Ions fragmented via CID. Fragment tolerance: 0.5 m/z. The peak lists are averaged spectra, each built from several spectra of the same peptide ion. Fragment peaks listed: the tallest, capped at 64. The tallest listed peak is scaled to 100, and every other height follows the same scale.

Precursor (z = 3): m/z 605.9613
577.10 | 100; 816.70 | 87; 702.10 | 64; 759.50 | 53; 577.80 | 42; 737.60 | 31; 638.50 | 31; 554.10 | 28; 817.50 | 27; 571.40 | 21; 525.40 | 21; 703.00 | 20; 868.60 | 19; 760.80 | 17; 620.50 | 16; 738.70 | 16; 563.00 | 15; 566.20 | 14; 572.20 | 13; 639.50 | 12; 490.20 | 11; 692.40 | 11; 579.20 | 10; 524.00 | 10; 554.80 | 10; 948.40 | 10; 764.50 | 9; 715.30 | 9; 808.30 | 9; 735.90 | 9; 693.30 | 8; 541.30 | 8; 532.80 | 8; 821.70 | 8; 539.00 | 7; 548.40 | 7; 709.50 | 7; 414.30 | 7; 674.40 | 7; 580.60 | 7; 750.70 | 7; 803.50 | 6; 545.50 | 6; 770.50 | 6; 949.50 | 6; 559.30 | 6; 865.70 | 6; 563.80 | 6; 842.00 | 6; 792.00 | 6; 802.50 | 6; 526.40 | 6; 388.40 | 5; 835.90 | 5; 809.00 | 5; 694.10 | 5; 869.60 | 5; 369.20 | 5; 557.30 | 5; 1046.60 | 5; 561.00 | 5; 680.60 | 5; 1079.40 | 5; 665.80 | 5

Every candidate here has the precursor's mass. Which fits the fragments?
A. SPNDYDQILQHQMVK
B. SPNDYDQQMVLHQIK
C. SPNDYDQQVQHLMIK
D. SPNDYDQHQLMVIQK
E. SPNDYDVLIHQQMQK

Answer: B

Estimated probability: 99%
What each peak is:
388.40 y3
525.40 y4
638.50 y5
737.60 y6
868.60 y7
563.00 y9²⁺
702.10 y11²⁺
759.50 y12²⁺
816.70 y13²⁺
577.10 y14³⁺
414.30 b4
692.40 b6
948.40 b8
1079.40 b9
715.30 b12²⁺
559.30 b5-H2O
674.40 b6-H2O
620.50 y10²⁺ or y5-H2O
526.40 y4 iso1
639.50 y5 iso1
738.70 y6 iso1
869.60 y7 iso1
949.50 b8 iso1